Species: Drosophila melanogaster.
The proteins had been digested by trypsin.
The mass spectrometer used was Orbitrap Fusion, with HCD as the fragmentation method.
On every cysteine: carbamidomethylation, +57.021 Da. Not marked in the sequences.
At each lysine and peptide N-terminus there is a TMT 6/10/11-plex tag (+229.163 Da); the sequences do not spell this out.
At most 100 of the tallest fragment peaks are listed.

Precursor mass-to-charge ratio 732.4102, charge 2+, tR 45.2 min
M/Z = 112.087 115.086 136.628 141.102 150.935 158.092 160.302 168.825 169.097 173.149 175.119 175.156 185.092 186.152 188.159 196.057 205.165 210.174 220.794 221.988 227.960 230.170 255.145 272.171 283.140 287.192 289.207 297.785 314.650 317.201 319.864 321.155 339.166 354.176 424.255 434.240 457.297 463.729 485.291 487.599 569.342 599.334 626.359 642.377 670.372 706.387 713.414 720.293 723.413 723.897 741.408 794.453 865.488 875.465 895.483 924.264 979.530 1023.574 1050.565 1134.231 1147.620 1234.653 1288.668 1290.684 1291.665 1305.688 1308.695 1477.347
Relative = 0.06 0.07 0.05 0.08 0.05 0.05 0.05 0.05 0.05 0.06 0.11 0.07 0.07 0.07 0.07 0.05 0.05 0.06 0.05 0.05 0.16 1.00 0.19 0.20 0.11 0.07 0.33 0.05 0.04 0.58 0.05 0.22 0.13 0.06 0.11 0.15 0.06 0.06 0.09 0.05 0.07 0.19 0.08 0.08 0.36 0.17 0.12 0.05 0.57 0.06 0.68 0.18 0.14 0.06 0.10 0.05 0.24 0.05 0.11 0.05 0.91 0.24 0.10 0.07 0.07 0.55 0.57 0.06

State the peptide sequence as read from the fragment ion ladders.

Precursor at m/z 732.4102 and 2+, hence neutral mass 1462.806 Da.

y series, C-terminal residue first, counted from water plus a proton (19.018):
y1 175.119: +156.101 = R
y2 272.171: +97.052 = P
y? 569.342: +297.171 = a gap (residues unknown)
y? 626.359: +57.017 = G
y? 723.413: +97.054 = P
y? 794.453: +71.040 = A
y? 865.488: +71.035 = A
y? 979.530: +114.042 = N
y? 1050.565: +71.035 = A
y? 1147.620: +97.055 = P
MH+ minus the last y ion: 316.19 = S with the terminal +229.16

b ions read from the N-terminal end; the starting point is a proton (1.007):
b1 317.201: +316.194 = S with the terminal +229.16
b3 485.291: +168.090 = a gap, perhaps A + P
b4 599.334: +114.043 = N
b5 670.372: +71.038 = A
b6 741.408: +71.036 = A
b8 895.483: +154.075 = a gap, perhaps G + P

Combined: SPANAAPG{297.171}PR. These steps give only the mass of each gap.

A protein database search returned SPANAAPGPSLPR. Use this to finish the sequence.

- PSL: calculated 297.169, observed 297.171
Its calculated mass is 1462.810 Da, and the precursor gives 1462.806.

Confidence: 99%
What each peak is:
intact tag 230.17
y12 1147.62
b6 741.41
b1 317.20
y7 723.41
b5 670.37
a1 289.21
y10 979.53
y2 272.17
y2-NH3 255.15
b4 599.33
y8 794.45
y7-NH3 706.39
y9 865.49
int PGPS 339.17
a6 713.41
y1 175.12
int PAN 283.14
y11 1050.57
b8 895.48
b3 485.29
y6 626.36
int PA-CO 141.10
a5 642.38
int PS 185.09
y5 569.34
imm. R-NH3 112.09
a3 457.30
prec-NH3++ 723.90
int PANA 354.18
y1-NH3 158.09
int PA 169.10